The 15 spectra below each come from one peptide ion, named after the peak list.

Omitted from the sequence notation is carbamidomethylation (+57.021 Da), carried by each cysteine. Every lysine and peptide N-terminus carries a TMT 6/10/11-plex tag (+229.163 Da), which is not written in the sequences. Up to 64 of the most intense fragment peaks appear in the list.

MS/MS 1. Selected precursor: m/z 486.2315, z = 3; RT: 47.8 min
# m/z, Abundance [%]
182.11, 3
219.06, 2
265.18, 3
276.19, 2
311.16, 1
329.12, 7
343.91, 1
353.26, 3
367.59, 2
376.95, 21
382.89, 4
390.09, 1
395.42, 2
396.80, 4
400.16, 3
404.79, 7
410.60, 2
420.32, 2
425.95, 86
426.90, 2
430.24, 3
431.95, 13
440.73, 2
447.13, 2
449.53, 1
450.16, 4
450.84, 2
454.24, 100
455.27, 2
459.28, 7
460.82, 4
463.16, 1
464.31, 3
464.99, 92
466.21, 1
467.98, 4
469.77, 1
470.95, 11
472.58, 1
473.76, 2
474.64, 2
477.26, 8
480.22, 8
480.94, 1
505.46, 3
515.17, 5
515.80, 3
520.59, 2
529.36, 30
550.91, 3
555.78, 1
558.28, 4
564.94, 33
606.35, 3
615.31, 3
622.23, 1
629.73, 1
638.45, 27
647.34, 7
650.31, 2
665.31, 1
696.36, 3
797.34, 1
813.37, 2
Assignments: {"182.11": "y1 +Y", "329.12": "y2 +M[+15.9949]", "400.16": "y3 +A", "450.16": "y7^2", "430.24": "b2 +AE", "558.28": "b3 +Q", "396.80": "b5^2 +PH", "460.82": "b6^2 +Q", "529.36": "b7^2 +H", "564.94": "b8^2 +A", "376.95": "b8^3", "638.45": "b9^2 +M[+15.9949]", "425.95": "b9^3", "480.22": "parent-H2O^3"}
Candidate: AEQPHQHAM[+15.9949]Y (prob. 99%)

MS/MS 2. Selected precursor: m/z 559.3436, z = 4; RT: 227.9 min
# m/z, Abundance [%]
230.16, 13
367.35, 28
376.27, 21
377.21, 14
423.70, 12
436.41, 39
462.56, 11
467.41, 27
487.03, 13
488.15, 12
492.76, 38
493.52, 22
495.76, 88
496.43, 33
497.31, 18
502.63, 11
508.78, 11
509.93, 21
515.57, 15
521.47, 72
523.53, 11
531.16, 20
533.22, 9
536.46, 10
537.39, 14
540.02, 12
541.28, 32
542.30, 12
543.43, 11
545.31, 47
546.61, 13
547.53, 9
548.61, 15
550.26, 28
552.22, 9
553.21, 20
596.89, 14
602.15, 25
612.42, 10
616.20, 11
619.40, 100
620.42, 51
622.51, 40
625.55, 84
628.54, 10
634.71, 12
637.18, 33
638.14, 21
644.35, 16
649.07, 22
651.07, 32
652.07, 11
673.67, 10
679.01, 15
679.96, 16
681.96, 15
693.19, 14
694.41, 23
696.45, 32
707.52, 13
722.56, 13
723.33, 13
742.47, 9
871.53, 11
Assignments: {"376.27": "y1 +K", "596.89": "y7^2", "625.55": "y8^2 +G", "681.96": "y9^2 +L", "871.53": "b6", "521.47": "b8^2 +LG", "622.51": "b10^2 +AM", "651.07": "b11^2 +G", "694.41": "b12^2 +S", "492.76": "b7^2 or y10^3"}
Candidate: SALEQLLGAMGSLKK at M+1 (prob. 99%)

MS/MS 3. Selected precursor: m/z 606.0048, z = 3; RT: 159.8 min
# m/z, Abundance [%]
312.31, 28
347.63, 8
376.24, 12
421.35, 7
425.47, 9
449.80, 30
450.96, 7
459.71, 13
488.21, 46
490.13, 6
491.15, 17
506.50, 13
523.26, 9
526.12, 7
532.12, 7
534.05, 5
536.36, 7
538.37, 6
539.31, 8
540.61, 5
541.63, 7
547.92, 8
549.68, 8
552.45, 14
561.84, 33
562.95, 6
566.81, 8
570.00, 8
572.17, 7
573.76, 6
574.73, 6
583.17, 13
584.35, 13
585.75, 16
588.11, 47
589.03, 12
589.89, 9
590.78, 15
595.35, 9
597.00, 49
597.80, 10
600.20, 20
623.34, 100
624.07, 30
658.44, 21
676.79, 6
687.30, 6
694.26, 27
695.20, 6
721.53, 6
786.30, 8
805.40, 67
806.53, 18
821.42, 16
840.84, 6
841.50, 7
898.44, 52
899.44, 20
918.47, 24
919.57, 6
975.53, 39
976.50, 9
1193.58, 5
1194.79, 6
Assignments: {"623.34": "y5", "694.26": "y6 +A", "347.63": "y6^2", "841.50": "y7 +F", "421.35": "y7^2", "898.44": "y8 +G", "449.80": "y8^2", "506.50": "y9^2 +I", "658.44": "b5", "805.40": "b6 +F", "918.47": "b7 +I", "459.71": "b7^2", "975.53": "b8 +G", "488.21": "b8^2", "561.84": "b9^2 +F", "1193.58": "b10 +A", "821.42": "b14^2", "312.31": "y5^2 or y2", "600.20": "parent-H2O^3", "695.20": "y6+i", "806.53": "b6+i", "899.44": "y8+i", "919.57": "b7+i", "976.50": "b8+i"}
Candidate: LNSGGFIGFAPTIHR (prob. 99%)

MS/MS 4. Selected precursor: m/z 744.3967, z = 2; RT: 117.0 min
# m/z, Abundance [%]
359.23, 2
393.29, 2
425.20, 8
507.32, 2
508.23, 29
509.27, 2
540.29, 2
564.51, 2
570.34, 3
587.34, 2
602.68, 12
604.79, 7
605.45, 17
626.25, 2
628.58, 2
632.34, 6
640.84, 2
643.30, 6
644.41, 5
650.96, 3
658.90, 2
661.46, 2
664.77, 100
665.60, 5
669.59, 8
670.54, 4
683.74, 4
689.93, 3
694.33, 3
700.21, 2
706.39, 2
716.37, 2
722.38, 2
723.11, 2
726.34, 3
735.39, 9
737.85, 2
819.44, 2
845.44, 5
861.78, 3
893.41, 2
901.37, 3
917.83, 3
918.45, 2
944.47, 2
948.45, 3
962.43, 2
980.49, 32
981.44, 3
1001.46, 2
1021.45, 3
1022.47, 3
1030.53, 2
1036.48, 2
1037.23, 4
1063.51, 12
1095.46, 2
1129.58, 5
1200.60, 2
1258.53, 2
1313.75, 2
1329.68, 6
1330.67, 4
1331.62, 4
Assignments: {"643.30": "y6", "901.37": "y8 +EE", "587.34": "b3 +EVE", "845.44": "b5 +EE", "944.47": "b6 +V", "1313.75": "b10", "735.39": "parent-H2O^2"}
Candidate: EVEEEVGQAIR (prob. 90%)

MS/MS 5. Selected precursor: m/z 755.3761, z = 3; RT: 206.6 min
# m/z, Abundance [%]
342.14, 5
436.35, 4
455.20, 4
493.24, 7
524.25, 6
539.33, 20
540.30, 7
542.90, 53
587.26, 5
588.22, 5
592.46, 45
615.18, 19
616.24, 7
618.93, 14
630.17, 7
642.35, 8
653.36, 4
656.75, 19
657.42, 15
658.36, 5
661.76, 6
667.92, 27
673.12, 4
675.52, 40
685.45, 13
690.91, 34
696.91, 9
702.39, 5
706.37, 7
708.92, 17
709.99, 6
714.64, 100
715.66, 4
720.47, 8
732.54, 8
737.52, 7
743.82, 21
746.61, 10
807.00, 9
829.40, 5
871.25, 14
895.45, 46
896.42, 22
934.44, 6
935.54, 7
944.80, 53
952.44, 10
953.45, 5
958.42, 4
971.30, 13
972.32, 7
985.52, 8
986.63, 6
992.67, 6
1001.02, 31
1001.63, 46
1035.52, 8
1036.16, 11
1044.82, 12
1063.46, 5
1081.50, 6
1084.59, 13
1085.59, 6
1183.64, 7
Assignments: {"524.25": "y5", "895.45": "y8 +NEQ", "952.44": "y9 +G", "1081.50": "y10 +E", "985.52": "b7", "1084.59": "b8 +V", "542.90": "b8^2", "1183.64": "b9 +V", "592.46": "b9^2", "656.75": "b10^2 +E", "685.45": "b11^2 +G", "807.00": "b13^2 +NE", "944.80": "b15^2 +QF", "1001.02": "b16^2 +I", "1044.82": "b17^2 +S", "934.44": "y9-H2O", "871.25": "b14^2 or b6", "896.42": "y8+i", "953.45": "y9+i", "986.63": "b7+i", "1085.59": "b8+i"}
Candidate: LGEDNINVVEGNEQFISAS (prob. 90%)

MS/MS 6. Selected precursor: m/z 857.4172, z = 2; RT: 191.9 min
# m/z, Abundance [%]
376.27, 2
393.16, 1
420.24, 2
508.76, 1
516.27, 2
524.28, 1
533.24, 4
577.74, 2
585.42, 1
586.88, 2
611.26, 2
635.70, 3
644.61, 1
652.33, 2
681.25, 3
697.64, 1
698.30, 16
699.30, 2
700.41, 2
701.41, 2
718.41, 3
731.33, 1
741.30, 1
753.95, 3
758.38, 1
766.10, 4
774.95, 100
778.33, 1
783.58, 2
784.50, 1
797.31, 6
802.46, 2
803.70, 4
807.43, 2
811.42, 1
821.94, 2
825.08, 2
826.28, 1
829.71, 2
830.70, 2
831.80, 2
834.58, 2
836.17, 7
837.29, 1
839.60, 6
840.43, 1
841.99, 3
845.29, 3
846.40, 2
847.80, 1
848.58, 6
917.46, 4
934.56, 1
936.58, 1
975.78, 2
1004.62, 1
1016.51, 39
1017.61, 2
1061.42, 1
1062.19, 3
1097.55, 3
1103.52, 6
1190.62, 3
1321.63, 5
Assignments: {"698.30": "y6", "797.31": "y7 +V", "516.27": "b3 +AQS", "846.40": "b6 +SQD", "917.46": "b7 +A", "1016.51": "b8 +V", "1103.52": "b9 +S", "1190.62": "b10 +S", "1321.63": "b11 +M", "681.25": "y6-NH3", "848.58": "parent-H2O^2", "699.30": "y6+i", "1017.61": "b8+i"}
Candidate: AQSSQDAVSSMNLF (prob. 99%)

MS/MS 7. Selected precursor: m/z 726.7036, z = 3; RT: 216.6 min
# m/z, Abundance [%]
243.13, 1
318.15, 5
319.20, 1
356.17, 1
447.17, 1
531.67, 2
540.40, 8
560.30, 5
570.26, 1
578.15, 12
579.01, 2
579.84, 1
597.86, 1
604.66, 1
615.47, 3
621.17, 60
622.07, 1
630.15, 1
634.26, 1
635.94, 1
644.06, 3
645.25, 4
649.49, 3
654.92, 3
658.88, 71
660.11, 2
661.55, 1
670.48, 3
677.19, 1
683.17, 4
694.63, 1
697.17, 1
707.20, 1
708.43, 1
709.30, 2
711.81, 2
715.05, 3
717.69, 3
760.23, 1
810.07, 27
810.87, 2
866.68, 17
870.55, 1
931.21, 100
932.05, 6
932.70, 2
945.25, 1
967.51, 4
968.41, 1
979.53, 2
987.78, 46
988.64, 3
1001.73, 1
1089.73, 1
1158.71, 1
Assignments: {"318.15": "y2 +IW", "560.30": "y4 +LE", "654.92": "b10^2", "810.07": "b13^2 +PNV", "866.68": "b14^2 +L", "931.21": "b15^2 +E", "987.78": "b16^2 +I", "967.51": "y8-H2O", "968.41": "y8-H2O+i"}
Candidate: DAAHLVNQDDPNVLEIW (prob. 90%)

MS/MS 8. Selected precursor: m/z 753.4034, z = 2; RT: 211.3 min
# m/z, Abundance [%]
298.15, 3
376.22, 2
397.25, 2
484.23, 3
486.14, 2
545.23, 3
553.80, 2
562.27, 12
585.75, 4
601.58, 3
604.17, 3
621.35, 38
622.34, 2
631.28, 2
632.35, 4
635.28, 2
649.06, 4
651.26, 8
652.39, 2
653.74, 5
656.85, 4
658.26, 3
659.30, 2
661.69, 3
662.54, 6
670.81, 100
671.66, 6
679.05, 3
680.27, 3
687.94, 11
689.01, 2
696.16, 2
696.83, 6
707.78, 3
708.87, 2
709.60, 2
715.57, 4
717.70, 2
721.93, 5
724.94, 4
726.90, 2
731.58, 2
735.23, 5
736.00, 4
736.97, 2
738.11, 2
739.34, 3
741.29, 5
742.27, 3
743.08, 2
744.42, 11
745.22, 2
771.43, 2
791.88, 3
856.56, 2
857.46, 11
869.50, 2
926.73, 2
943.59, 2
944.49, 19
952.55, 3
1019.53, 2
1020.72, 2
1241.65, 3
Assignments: {"562.27": "y5", "744.42": "b5", "857.46": "b6 +L", "944.49": "b7 +S", "1241.65": "b10 +PEA", "545.23": "y5-NH3"}
Candidate: LQSGELSPEAVF (prob. 85%)

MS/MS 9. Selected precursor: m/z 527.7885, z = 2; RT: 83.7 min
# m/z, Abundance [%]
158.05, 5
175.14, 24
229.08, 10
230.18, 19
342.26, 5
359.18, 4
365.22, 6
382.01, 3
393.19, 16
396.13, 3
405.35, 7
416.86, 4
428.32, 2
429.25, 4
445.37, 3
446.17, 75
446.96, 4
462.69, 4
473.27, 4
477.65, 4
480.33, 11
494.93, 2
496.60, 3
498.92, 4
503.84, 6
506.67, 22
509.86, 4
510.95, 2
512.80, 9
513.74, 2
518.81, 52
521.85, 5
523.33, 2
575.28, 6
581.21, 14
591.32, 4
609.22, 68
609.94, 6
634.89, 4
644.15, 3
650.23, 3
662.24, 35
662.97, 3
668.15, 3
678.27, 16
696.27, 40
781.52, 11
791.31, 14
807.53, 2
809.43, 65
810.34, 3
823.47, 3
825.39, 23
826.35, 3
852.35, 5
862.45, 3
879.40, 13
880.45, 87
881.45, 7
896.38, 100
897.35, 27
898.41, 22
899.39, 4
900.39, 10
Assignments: {"175.14": "y1 +R", "359.18": "y3 +LA", "446.17": "y4 +S", "575.28": "y5 +E", "662.24": "y6 +S", "393.19": "b1 +Y", "480.33": "b2 +S", "609.22": "b3 +E", "696.27": "b4 +S", "809.43": "b5 +L", "880.45": "b6 +A", "158.05": "y1-NH3", "229.08": "y2-NH3", "342.26": "y3-NH3", "428.32": "y4-H2O", "429.25": "y4-NH3", "591.32": "b3-H2O", "678.27": "b4-H2O", "791.31": "b5-H2O", "862.45": "b6-H2O", "365.22": "a1", "581.21": "a3", "518.81": "parent-H2O^2", "810.34": "b5+i", "881.45": "b6+i"}
Candidate: YSESLAR (prob. 99%)

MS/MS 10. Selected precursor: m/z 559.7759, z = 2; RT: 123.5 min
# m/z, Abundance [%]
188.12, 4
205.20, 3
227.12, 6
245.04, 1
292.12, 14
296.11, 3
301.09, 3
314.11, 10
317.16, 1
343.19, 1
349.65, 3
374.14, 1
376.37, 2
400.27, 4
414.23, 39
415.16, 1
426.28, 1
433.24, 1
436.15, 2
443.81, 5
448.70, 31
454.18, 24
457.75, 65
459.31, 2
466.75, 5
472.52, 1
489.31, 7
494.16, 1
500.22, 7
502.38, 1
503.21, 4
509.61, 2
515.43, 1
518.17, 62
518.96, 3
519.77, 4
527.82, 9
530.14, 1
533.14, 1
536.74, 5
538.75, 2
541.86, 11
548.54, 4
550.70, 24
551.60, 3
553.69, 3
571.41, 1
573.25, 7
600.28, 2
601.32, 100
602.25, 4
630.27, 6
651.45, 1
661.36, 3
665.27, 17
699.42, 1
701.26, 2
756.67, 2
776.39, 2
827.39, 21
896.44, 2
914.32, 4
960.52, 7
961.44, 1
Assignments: {"205.20": "y1 +W", "292.12": "y2 +S", "518.17": "y4 +PE", "665.27": "y5 +F", "454.18": "b2 +SH", "601.32": "b3 +F", "827.39": "b5 +PE", "414.23": "b5^2", "914.32": "b6 +S", "457.75": "b6^2", "500.22": "y4-H2O", "448.70": "b6-H2O^2", "573.25": "a3", "550.70": "parent-H2O^2", "602.25": "b3+i"}
Candidate: SHFPESW (prob. 99%)

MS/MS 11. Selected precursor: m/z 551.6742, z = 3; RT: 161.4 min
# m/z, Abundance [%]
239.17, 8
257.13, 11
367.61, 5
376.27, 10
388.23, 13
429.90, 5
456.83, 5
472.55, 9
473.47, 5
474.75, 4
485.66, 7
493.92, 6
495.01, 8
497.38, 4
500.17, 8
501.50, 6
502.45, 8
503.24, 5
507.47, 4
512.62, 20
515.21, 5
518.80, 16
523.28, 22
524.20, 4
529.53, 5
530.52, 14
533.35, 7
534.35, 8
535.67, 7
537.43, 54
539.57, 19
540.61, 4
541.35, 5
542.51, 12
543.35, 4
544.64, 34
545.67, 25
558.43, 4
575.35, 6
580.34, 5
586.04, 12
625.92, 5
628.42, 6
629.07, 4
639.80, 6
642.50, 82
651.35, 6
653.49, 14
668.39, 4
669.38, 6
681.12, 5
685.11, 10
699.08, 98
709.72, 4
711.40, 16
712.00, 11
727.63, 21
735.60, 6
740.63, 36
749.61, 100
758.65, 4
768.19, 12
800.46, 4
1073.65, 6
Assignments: {"257.13": "y2 +TH", "580.34": "y5 +PLI", "1073.65": "b5", "537.43": "b5^2", "586.04": "b6^2 +P", "642.50": "b7^2 +L", "699.08": "b8^2 +I", "749.61": "b9^2 +T", "239.17": "y2-H2O", "740.63": "b9-H2O^2"}
Candidate: KFPLEPLITH (prob. 99%)

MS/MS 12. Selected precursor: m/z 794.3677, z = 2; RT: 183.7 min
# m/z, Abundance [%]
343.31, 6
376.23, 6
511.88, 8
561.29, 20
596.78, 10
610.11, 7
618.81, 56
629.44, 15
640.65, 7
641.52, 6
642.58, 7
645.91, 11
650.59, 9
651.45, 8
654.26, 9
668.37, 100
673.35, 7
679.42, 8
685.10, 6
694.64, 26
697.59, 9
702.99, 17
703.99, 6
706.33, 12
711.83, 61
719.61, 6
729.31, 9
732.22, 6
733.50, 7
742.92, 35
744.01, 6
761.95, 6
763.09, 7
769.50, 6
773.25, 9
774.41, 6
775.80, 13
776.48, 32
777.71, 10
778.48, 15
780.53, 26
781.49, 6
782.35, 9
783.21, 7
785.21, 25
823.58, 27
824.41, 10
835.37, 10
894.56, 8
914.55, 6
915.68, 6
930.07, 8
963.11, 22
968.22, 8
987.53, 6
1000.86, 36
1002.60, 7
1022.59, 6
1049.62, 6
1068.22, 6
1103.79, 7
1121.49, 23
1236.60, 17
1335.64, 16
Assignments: {"733.50": "b5", "1022.59": "b7 +CE", "1121.49": "b8 +V", "1236.60": "b9 +D", "1335.64": "b10 +V", "785.21": "parent-H2O^2"}
Candidate: QFGGNCEVDVSF (prob. 85%)

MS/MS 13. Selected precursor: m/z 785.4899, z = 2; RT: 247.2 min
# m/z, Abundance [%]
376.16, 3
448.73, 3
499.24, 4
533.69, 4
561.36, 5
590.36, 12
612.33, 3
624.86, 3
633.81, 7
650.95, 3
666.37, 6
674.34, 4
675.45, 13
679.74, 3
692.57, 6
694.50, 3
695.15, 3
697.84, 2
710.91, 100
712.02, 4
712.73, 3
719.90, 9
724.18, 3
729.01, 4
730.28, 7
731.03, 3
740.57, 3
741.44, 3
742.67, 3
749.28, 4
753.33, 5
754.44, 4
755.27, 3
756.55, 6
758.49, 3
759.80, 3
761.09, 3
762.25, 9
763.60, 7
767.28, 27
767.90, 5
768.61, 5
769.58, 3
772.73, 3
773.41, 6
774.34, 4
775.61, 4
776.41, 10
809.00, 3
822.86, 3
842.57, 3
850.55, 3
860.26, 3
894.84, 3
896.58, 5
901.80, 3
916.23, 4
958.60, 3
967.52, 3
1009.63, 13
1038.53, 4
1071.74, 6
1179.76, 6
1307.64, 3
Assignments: {"561.36": "y6", "674.34": "y7 +I", "773.41": "y8 +V", "958.60": "y11 +GAG", "499.24": "b3 +VAV", "612.33": "b4 +I", "740.57": "b6 +GA", "896.58": "b8 +GV", "1009.63": "b9 +I", "1179.76": "b11 +GL", "776.41": "parent-H2O^2", "774.34": "y8+i"}
Candidate: VAVIGAGVIGLSTAL (prob. 90%)

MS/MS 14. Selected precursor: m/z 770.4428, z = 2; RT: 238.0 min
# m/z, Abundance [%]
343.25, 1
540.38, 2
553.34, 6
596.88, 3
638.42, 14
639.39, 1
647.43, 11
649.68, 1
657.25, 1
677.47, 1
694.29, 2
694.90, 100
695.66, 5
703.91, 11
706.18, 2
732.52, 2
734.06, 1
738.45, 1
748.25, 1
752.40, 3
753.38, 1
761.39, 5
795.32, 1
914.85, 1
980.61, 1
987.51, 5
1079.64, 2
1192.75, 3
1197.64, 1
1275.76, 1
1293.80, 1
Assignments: {"987.51": "y9", "343.25": "b1 +L", "553.34": "b3 +PI", "980.61": "b7", "1079.64": "b8 +V", "1192.75": "b9 +L", "1293.80": "b10 +T", "1275.76": "b10-H2O", "761.39": "parent-H2O^2"}
Candidate: LPIPDSQVLTID (prob. 90%)

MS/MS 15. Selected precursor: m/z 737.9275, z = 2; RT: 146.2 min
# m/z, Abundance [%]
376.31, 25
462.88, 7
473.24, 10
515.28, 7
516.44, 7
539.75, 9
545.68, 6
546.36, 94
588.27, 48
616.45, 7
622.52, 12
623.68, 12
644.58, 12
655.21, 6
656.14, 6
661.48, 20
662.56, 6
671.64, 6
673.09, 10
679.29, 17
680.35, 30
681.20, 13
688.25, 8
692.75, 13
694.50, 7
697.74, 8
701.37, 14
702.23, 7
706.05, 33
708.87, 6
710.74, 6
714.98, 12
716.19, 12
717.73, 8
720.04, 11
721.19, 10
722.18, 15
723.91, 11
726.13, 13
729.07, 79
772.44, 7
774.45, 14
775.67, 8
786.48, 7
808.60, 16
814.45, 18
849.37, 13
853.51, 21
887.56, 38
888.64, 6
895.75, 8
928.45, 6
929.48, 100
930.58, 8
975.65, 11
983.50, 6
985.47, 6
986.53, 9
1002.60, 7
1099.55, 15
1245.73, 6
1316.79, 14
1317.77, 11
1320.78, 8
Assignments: {"376.31": "y1 +K", "546.36": "y3 +GI", "661.48": "y4 +N[+0.9840]", "774.45": "y5 +I", "887.56": "y6 +L", "1002.60": "y7 +D", "473.24": "b2 +NE", "588.27": "b3 +D", "701.37": "b4 +L", "814.45": "b5 +I", "929.48": "b6 +N[+0.9840]", "986.53": "b7 +G", "1099.55": "b8 +I", "786.48": "a5", "729.07": "parent-H2O^2", "662.56": "y4+i", "702.23": "b4+i", "888.64": "y6+i", "930.58": "b6+i"}
Candidate: NEDLIN[+0.9840]GIK (prob. 99%)

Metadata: Sample origin: Rattus norvegicus. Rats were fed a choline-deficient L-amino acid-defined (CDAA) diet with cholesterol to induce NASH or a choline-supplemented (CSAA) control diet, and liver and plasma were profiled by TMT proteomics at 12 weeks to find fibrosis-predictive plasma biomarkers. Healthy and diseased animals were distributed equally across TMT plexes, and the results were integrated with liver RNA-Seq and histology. Peptides were generated by digestion with trypsin. Fragmentation by CID; spectra measured on Orbitrap Fusion Lumos. Fragment masses are of low resolution, good to about 0.5 m/z.